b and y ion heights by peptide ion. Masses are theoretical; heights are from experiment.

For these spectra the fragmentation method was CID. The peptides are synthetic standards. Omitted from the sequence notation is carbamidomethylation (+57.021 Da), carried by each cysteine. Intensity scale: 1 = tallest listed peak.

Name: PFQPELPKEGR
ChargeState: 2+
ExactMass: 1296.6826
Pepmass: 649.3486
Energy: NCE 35
peaks:
  - mz: 232.140
    height: 0.048
    ann: "y2"
  - mz: 245.128
    height: 0.096
    ann: "b2"
  - mz: 361.183
    height: 0.024
    ann: "y3"
  - mz: 373.187
    height: 0.349
    ann: "b3"
  - mz: 414.732
    height: 0.024
    ann: "y7++"
  - mz: 463.259
    height: 0.036
    ann: "y8++"
  - mz: 470.240
    height: 0.036
    ann: "b4"
  - mz: 489.278
    height: 0.024
    ann: "y4"
  - mz: 527.288
    height: 0.133
    ann: "y9++"
  - mz: 533.782
    height: 0.024
    ann: "b9++"
  - mz: 562.293
    height: 0.036
    ann: "b10++"
  - mz: 586.331
    height: 0.169
    ann: "y5"
  - mz: 599.282
    height: 0.036
    ann: "b5"
  - mz: 600.822
    height: 0.133
    ann: "y10++"
  - mz: 699.415
    height: 0.060
    ann: "y6"
  - mz: 712.366
    height: 0.072
    ann: "b6"
  - mz: 809.419
    height: 0.036
    ann: "b7"
  - mz: 828.457
    height: 0.036
    ann: "y7"
  - mz: 925.510
    height: 1.000
    ann: "y8"
  - mz: 1053.569
    height: 0.060
    ann: "y9"
  - mz: 1066.557
    height: 0.072
    ann: "b9"
  - mz: 1123.578
    height: 0.024
    ann: "b10"

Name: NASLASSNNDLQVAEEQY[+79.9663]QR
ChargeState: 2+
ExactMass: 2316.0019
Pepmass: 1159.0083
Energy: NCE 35
peaks:
  - mz: 457.241
    height: 0.020
    ann: "b5"
  - mz: 544.273
    height: 0.010
    ann: "b6"
  - mz: 546.207
    height: 0.110
    ann: "y3"
  - mz: 674.266
    height: 0.070
    ann: "y4"
  - mz: 745.348
    height: 0.020
    ann: "b8"
  - mz: 786.838
    height: 0.010
    ann: "y12++"
  - mz: 803.308
    height: 0.100
    ann: "y5"
  - mz: 859.390
    height: 0.030
    ann: "b9"
  - mz: 887.376
    height: 0.020
    ann: "y14++"
  - mz: 930.892
    height: 0.050
    ann: "y15++"
  - mz: 932.351
    height: 0.230
    ann: "y6"
  - mz: 966.410
    height: 0.110
    ann: "y16++"
  - mz: 974.417
    height: 0.090
    ann: "b10"
  - mz: 1003.388
    height: 1.000
    ann: "y7"
  - mz: 1022.952
    height: 0.110
    ann: "y17++"
  - mz: 1066.468
    height: 0.170
    ann: "y18++"
  - mz: 1087.501
    height: 0.090
    ann: "b11"
  - mz: 1101.987
    height: 0.030
    ann: "y19++"
  - mz: 1102.456
    height: 0.600
    ann: "y8"
  - mz: 1215.560
    height: 0.120
    ann: "b12"
  - mz: 1230.515
    height: 0.070
    ann: "y9"
  - mz: 1314.628
    height: 0.300
    ann: "b13"
  - mz: 1343.599
    height: 0.240
    ann: "y10"
  - mz: 1385.666
    height: 0.140
    ann: "b14"
  - mz: 1458.626
    height: 0.140
    ann: "y11"
  - mz: 1514.708
    height: 0.180
    ann: "b15"
  - mz: 1572.669
    height: 0.120
    ann: "y12"
  - mz: 1643.751
    height: 0.070
    ann: "b16"
  - mz: 1686.712
    height: 0.080
    ann: "y13"
  - mz: 1771.809
    height: 0.100
    ann: "b17"
  - mz: 1773.744
    height: 0.140
    ann: "y14"
  - mz: 1860.776
    height: 0.170
    ann: "y15"
  - mz: 1931.813
    height: 0.060
    ann: "y16"

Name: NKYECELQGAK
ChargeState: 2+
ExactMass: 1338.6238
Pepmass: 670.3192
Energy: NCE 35
peaks:
  - mz: 218.150
    height: 0.010
    ann: "y2"
  - mz: 243.145
    height: 0.100
    ann: "b2"
  - mz: 275.171
    height: 0.120
    ann: "y3"
  - mz: 403.230
    height: 0.060
    ann: "y4"
  - mz: 406.208
    height: 0.180
    ann: "b3"
  - mz: 412.666
    height: 0.010
    ann: "b6++"
  - mz: 516.314
    height: 0.110
    ann: "y5"
  - mz: 535.251
    height: 0.110
    ann: "b4"
  - mz: 549.250
    height: 0.010
    ann: "y9++"
  - mz: 561.748
    height: 0.020
    ann: "b9++"
  - mz: 597.266
    height: 0.020
    ann: "b10++"
  - mz: 613.298
    height: 0.290
    ann: "y10++"
  - mz: 645.357
    height: 0.090
    ann: "y6"
  - mz: 695.282
    height: 0.040
    ann: "b5"
  - mz: 805.387
    height: 0.330
    ann: "y7"
  - mz: 824.324
    height: 0.060
    ann: "b6"
  - mz: 934.430
    height: 0.600
    ann: "y8"
  - mz: 937.408
    height: 0.080
    ann: "b7"
  - mz: 1065.467
    height: 0.130
    ann: "b8"
  - mz: 1097.493
    height: 1.000
    ann: "y9"
  - mz: 1122.488
    height: 0.030
    ann: "b9"
  - mz: 1193.526
    height: 0.120
    ann: "b10"

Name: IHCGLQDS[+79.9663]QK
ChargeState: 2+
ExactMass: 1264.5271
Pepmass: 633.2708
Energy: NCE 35
peaks:
  - mz: 251.150
    height: 1.000
    ann: "b2"
  - mz: 275.171
    height: 0.060
    ann: "y2"
  - mz: 411.181
    height: 0.380
    ann: "b3"
  - mz: 442.170
    height: 0.240
    ann: "y3"
  - mz: 468.202
    height: 0.050
    ann: "b4"
  - mz: 508.199
    height: 0.020
    ann: "y8++"
  - mz: 557.197
    height: 0.100
    ann: "y4"
  - mz: 560.218
    height: 0.020
    ann: "b9++"
  - mz: 576.729
    height: 0.970
    ann: "y9++"
  - mz: 581.286
    height: 0.200
    ann: "b5"
  - mz: 709.345
    height: 0.180
    ann: "b6"
  - mz: 798.339
    height: 0.050
    ann: "y6"
  - mz: 824.372
    height: 0.290
    ann: "b7"
  - mz: 855.361
    height: 0.350
    ann: "y7"
  - mz: 991.370
    height: 0.020
    ann: "b8"
  - mz: 1015.391
    height: 0.650
    ann: "y8"
  - mz: 1119.429
    height: 0.040
    ann: "b9"

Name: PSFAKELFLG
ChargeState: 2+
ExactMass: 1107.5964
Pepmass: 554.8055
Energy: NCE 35
peaks:
  - mz: 185.092
    height: 0.110
    ann: "b2"
  - mz: 189.123
    height: 0.170
    ann: "y2"
  - mz: 332.160
    height: 0.110
    ann: "b3"
  - mz: 336.192
    height: 0.110
    ann: "y3"
  - mz: 387.213
    height: 0.070
    ann: "b7++"
  - mz: 403.198
    height: 0.320
    ann: "b4"
  - mz: 449.276
    height: 0.030
    ann: "y4"
  - mz: 460.747
    height: 0.370
    ann: "b8++"
  - mz: 462.763
    height: 0.020
    ann: "y8++"
  - mz: 506.279
    height: 0.030
    ann: "y9++"
  - mz: 517.289
    height: 0.940
    ann: "b9++"
  - mz: 531.293
    height: 0.190
    ann: "b5"
  - mz: 578.318
    height: 0.020
    ann: "y5"
  - mz: 660.335
    height: 0.100
    ann: "b6"
  - mz: 706.413
    height: 0.190
    ann: "y6"
  - mz: 773.419
    height: 0.500
    ann: "b7"
  - mz: 777.451
    height: 0.260
    ann: "y7"
  - mz: 920.488
    height: 1.000
    ann: "b8"
  - mz: 924.519
    height: 0.560
    ann: "y8"
  - mz: 1011.551
    height: 0.200
    ann: "y9"

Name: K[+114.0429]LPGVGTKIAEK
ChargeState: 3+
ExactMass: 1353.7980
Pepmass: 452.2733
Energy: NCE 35
peaks:
  - mz: 147.113
    height: 0.020
    ann: "y1"
  - mz: 347.193
    height: 0.010
    ann: "y3"
  - mz: 356.229
    height: 0.100
    ann: "b2"
  - mz: 373.724
    height: 0.040
    ann: "y7++"
  - mz: 423.258
    height: 0.020
    ann: "y8++"
  - mz: 460.277
    height: 0.020
    ann: "y4"
  - mz: 500.295
    height: 1.000
    ann: "y10++"
  - mz: 510.303
    height: 0.020
    ann: "b4"
  - mz: 540.332
    height: 0.020
    ann: "b10++"
  - mz: 556.837
    height: 0.040
    ann: "y11++"
  - mz: 588.372
    height: 0.010
    ann: "y5"
  - mz: 604.854
    height: 0.050
    ann: "b11++"
  - mz: 609.372
    height: 0.020
    ann: "b5"
  - mz: 746.441
    height: 0.030
    ann: "y7"
  - mz: 999.583
    height: 0.010
    ann: "y10"

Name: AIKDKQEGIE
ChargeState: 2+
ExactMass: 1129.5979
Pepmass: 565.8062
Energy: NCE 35
peaks:
  - mz: 185.128
    height: 0.060
    ann: "b2"
  - mz: 261.145
    height: 0.040
    ann: "y2"
  - mz: 313.223
    height: 0.010
    ann: "b3"
  - mz: 318.166
    height: 0.020
    ann: "y3"
  - mz: 342.706
    height: 0.010
    ann: "b6++"
  - mz: 407.227
    height: 0.030
    ann: "b7++"
  - mz: 428.250
    height: 0.130
    ann: "b4"
  - mz: 435.738
    height: 0.030
    ann: "b8++"
  - mz: 447.209
    height: 0.030
    ann: "y4"
  - mz: 473.746
    height: 0.950
    ann: "y8++"
  - mz: 492.280
    height: 0.550
    ann: "b9++"
  - mz: 530.288
    height: 0.150
    ann: "y9++"
  - mz: 556.345
    height: 1.000
    ann: "b5"
  - mz: 575.267
    height: 0.020
    ann: "y5"
  - mz: 684.404
    height: 0.080
    ann: "b6"
  - mz: 703.362
    height: 0.100
    ann: "y6"
  - mz: 813.446
    height: 0.200
    ann: "b7"
  - mz: 818.389
    height: 0.360
    ann: "y7"
  - mz: 870.468
    height: 0.060
    ann: "b8"
  - mz: 946.484
    height: 0.230
    ann: "y8"
  - mz: 983.552
    height: 0.090
    ann: "b9"

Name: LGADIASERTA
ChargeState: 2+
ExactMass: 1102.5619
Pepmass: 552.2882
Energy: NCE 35
peaks:
  - mz: 171.113
    height: 0.040
    ann: "b2"
  - mz: 191.103
    height: 0.030
    ann: "y2"
  - mz: 242.150
    height: 0.050
    ann: "b3"
  - mz: 282.143
    height: 0.010
    ann: "y5++"
  - mz: 317.661
    height: 0.010
    ann: "y6++"
  - mz: 347.204
    height: 0.110
    ann: "y3"
  - mz: 357.177
    height: 0.260
    ann: "b4"
  - mz: 374.203
    height: 0.030
    ann: "y7++"
  - mz: 431.717
    height: 0.020
    ann: "y8++"
  - mz: 457.241
    height: 0.130
    ann: "b9++"
  - mz: 467.235
    height: 0.050
    ann: "y9++"
  - mz: 470.261
    height: 0.560
    ann: "b5"
  - mz: 476.246
    height: 0.160
    ann: "y4"
  - mz: 495.746
    height: 0.110
    ann: "y10++"
  - mz: 507.764
    height: 0.960
    ann: "b10++"
  - mz: 541.298
    height: 0.250
    ann: "b6"
  - mz: 563.278
    height: 0.550
    ann: "y5"
  - mz: 628.330
    height: 0.060
    ann: "b7"
  - mz: 634.315
    height: 1.000
    ann: "y6"
  - mz: 747.400
    height: 0.290
    ann: "y7"
  - mz: 757.373
    height: 0.050
    ann: "b8"
  - mz: 862.427
    height: 0.150
    ann: "y8"
  - mz: 913.474
    height: 0.150
    ann: "b9"
  - mz: 933.464
    height: 0.070
    ann: "y9"
  - mz: 990.485
    height: 0.060
    ann: "y10"
  - mz: 1014.521
    height: 0.010
    ann: "b10"

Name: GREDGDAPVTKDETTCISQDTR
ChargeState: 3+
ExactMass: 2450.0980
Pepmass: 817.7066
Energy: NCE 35
peaks:
  - mz: 258.114
    height: 0.030
    ann: "b5++"
  - mz: 276.167
    height: 0.280
    ann: "y2"
  - mz: 360.188
    height: 0.020
    ann: "y6++"
  - mz: 391.194
    height: 0.040
    ann: "y3"
  - mz: 399.672
    height: 0.040
    ann: "b8++"
  - mz: 440.203
    height: 0.020
    ann: "y7++"
  - mz: 458.199
    height: 0.170
    ann: "b4"
  - mz: 499.731
    height: 0.050
    ann: "b10++"
  - mz: 515.221
    height: 0.020
    ann: "b5"
  - mz: 519.252
    height: 0.070
    ann: "y4"
  - mz: 541.251
    height: 0.030
    ann: "y9++"
  - mz: 563.778
    height: 0.040
    ann: "b11++"
  - mz: 606.284
    height: 0.290
    ann: "y5"
  - mz: 621.291
    height: 0.220
    ann: "b12++"
  - mz: 630.248
    height: 0.580
    ann: "b6"
  - mz: 663.286
    height: 0.070
    ann: "y11++"
  - mz: 685.813
    height: 0.150
    ann: "b13++"
  - mz: 701.285
    height: 0.340
    ann: "b7"
  - mz: 719.368
    height: 0.180
    ann: "y6"
  - mz: 727.333
    height: 0.490
    ann: "y12++"
  - mz: 736.337
    height: 0.100
    ann: "b14++"
  - mz: 777.857
    height: 0.180
    ann: "y13++"
  - mz: 786.860
    height: 0.120
    ann: "b15++"
  - mz: 798.338
    height: 0.070
    ann: "b8"
  - mz: 827.391
    height: 0.020
    ann: "y14++"
  - mz: 866.876
    height: 0.070
    ann: "b16++"
  - mz: 875.917
    height: 0.090
    ann: "y15++"
  - mz: 879.399
    height: 0.230
    ann: "y7"
  - mz: 897.406
    height: 0.420
    ann: "b9"
  - mz: 911.436
    height: 0.590
    ann: "y16++"
  - mz: 923.418
    height: 0.110
    ann: "b17++"
  - mz: 966.934
    height: 0.050
    ann: "b18++"
  - mz: 980.447
    height: 0.290
    ann: "y8"
  - mz: 997.460
    height: 0.140
    ann: "y18++"
  - mz: 998.454
    height: 0.240
    ann: "b10"
  - mz: 1030.963
    height: 0.060
    ann: "b19++"
  - mz: 1054.974
    height: 0.020
    ann: "y19++"
  - mz: 1081.494
    height: 0.520
    ann: "y9"
  - mz: 1088.477
    height: 1.000
    ann: "b20++"
  - mz: 1119.495
    height: 0.020
    ann: "y20++"
  - mz: 1126.549
    height: 0.070
    ann: "b11"
  - mz: 1139.000
    height: 0.070
    ann: "b21++"
  - mz: 1210.537
    height: 0.150
    ann: "y10"
  - mz: 1241.576
    height: 0.020
    ann: "b12"
  - mz: 1325.564
    height: 0.200
    ann: "y11"
  - mz: 1453.659
    height: 0.020
    ann: "y12"
  - mz: 1554.706
    height: 0.020
    ann: "y13"

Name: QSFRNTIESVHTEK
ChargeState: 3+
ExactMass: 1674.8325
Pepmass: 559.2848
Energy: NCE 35
peaks:
  - mz: 276.155
    height: 0.073
    ann: "y2"
  - mz: 350.685
    height: 0.317
    ann: "y6++"
  - mz: 367.683
    height: 0.195
    ann: "b6++"
  - mz: 377.203
    height: 0.122
    ann: "y3"
  - mz: 415.206
    height: 0.244
    ann: "y7++"
  - mz: 424.225
    height: 0.073
    ann: "b7++"
  - mz: 471.748
    height: 0.122
    ann: "y8++"
  - mz: 488.746
    height: 0.122
    ann: "b8++"
  - mz: 514.262
    height: 0.293
    ann: "y4"
  - mz: 519.267
    height: 0.049
    ann: "b4"
  - mz: 522.272
    height: 0.049
    ann: "y9++"
  - mz: 532.262
    height: 0.098
    ann: "b9++"
  - mz: 613.330
    height: 0.098
    ann: "y5"
  - mz: 633.310
    height: 0.024
    ann: "b5"
  - mz: 650.326
    height: 0.098
    ann: "b11++"
  - mz: 657.344
    height: 0.049
    ann: "y11++"
  - mz: 700.362
    height: 0.537
    ann: "y6"
  - mz: 730.878
    height: 0.585
    ann: "y12++"
  - mz: 734.358
    height: 0.171
    ann: "b6"
  - mz: 765.371
    height: 0.293
    ann: "b13++"
  - mz: 774.394
    height: 0.195
    ann: "y13++"
  - mz: 829.405
    height: 1.000
    ann: "y7"
  - mz: 847.442
    height: 0.073
    ann: "b7"
  - mz: 942.489
    height: 0.073
    ann: "y8"
  - mz: 976.485
    height: 0.024
    ann: "b8"

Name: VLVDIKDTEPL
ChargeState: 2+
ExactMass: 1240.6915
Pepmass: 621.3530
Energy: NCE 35
peaks:
  - mz: 213.160
    height: 0.098
    ann: "b2"
  - mz: 229.155
    height: 0.415
    ann: "y2"
  - mz: 312.228
    height: 0.098
    ann: "b3"
  - mz: 358.197
    height: 0.146
    ann: "y3"
  - mz: 427.255
    height: 0.073
    ann: "b4"
  - mz: 459.245
    height: 0.073
    ann: "y4"
  - mz: 507.279
    height: 0.073
    ann: "b9++"
  - mz: 515.277
    height: 0.073
    ann: "y9++"
  - mz: 540.339
    height: 0.122
    ann: "b5"
  - mz: 555.806
    height: 1.000
    ann: "b10++"
  - mz: 571.819
    height: 0.171
    ann: "y10++"
  - mz: 702.367
    height: 0.219
    ann: "y6"
  - mz: 783.461
    height: 0.195
    ann: "b7"
  - mz: 815.451
    height: 0.098
    ann: "y7"
  - mz: 884.509
    height: 0.439
    ann: "b8"
  - mz: 930.478
    height: 0.244
    ann: "y8"
  - mz: 1013.551
    height: 0.878
    ann: "b9"
  - mz: 1029.546
    height: 0.342
    ann: "y9"

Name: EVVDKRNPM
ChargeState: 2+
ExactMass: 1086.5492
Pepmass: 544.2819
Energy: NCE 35
peaks:
  - mz: 229.118
    height: 0.214
    ann: "b2"
  - mz: 247.111
    height: 0.357
    ann: "y2"
  - mz: 323.179
    height: 0.857
    ann: "y5++"
  - mz: 380.692
    height: 0.214
    ann: "y6++"
  - mz: 421.230
    height: 0.143
    ann: "b7++"
  - mz: 430.226
    height: 0.929
    ann: "y7++"
  - mz: 443.214
    height: 0.214
    ann: "b4"
  - mz: 469.756
    height: 0.357
    ann: "b8++"
  - mz: 479.761
    height: 0.643
    ann: "y8++"
  - mz: 517.255
    height: 0.428
    ann: "y4"
  - mz: 645.350
    height: 1.000
    ann: "y5"
  - mz: 727.410
    height: 0.071
    ann: "b6"
  - mz: 760.377
    height: 0.500
    ann: "y6"
  - mz: 841.453
    height: 0.286
    ann: "b7"
  - mz: 859.445
    height: 0.357
    ann: "y7"

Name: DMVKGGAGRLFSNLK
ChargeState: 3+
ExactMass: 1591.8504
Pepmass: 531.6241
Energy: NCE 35
peaks:
  - mz: 247.075
    height: 0.111
    ann: "b2"
  - mz: 358.673
    height: 0.056
    ann: "b8++"
  - mz: 436.724
    height: 0.056
    ann: "b9++"
  - mz: 439.266
    height: 0.056
    ann: "y7++"
  - mz: 461.272
    height: 0.056
    ann: "y4"
  - mz: 467.777
    height: 0.056
    ann: "y8++"
  - mz: 474.238
    height: 0.056
    ann: "b4"
  - mz: 493.266
    height: 0.667
    ann: "b10++"
  - mz: 503.296
    height: 0.556
    ann: "y9++"
  - mz: 560.317
    height: 1.000
    ann: "y11++"
  - mz: 608.340
    height: 0.111
    ann: "y5"
  - mz: 610.316
    height: 0.111
    ann: "b12++"
  - mz: 624.365
    height: 0.889
    ann: "y12++"
  - mz: 659.318
    height: 0.111
    ann: "b7"
  - mz: 667.338
    height: 0.333
    ann: "b13++"
  - mz: 673.899
    height: 0.500
    ann: "y13++"
  - mz: 716.340
    height: 0.111
    ann: "b8"
  - mz: 723.880
    height: 0.111
    ann: "b14++"
  - mz: 877.525
    height: 0.111
    ann: "y7"